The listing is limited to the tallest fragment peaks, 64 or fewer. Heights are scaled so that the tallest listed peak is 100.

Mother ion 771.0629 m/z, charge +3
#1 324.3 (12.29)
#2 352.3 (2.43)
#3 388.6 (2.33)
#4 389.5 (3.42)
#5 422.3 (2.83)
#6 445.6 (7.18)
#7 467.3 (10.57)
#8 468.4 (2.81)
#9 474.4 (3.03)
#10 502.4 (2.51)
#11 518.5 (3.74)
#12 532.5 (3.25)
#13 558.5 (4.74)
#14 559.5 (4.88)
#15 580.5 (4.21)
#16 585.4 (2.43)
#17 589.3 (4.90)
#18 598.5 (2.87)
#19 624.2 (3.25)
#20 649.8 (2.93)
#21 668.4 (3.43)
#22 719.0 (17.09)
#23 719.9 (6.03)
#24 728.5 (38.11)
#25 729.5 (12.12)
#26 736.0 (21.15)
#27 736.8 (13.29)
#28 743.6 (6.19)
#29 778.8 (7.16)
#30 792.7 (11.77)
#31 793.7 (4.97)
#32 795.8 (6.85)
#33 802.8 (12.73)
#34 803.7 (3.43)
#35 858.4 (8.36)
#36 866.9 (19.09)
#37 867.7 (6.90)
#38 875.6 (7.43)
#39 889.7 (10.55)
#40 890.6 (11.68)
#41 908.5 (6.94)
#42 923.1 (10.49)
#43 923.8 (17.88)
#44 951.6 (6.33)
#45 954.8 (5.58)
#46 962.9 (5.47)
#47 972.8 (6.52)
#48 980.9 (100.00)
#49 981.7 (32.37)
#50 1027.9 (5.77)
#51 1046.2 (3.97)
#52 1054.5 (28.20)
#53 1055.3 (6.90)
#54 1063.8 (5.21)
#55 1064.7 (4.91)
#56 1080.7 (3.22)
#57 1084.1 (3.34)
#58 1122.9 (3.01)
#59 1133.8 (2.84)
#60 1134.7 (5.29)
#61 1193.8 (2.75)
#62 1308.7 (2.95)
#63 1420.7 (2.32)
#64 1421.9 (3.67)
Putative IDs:
- (+57.02)-FFDLQMQLLDKFPIEGGQK (0.80)
- none of these (0.20)
Precursor neutral mass: 2310.167 Da
Ion assignments: 980.9: y17^2 | 728.5: y7 | 1054.5: y18^2 | 866.9: y15^2 | 719.0: b11^2 | 802.8: y14^2 | 324.3: a2 | 729.5: y7 13C | 792.7: b12^2 | 467.3: b3 | 923.1: y16^2 | 858.4: y8-NH3 | 875.6: y8 | 580.5: b4 | 518.5: y5 | 389.5: y4 | 1080.7: b8 | 1308.7: b10 | 468.4: b3 13C | 1193.8: b9 | 502.4: y9^2 | 352.3: b2

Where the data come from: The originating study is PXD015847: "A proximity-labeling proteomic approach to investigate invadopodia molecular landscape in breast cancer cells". Organism(s): Homo sapiens. Cleavage enzyme: trypsin. Instrument: LTQ Orbitrap Velos. Low-resolution MS/MS; allow 0.5 m/z on fragment masses.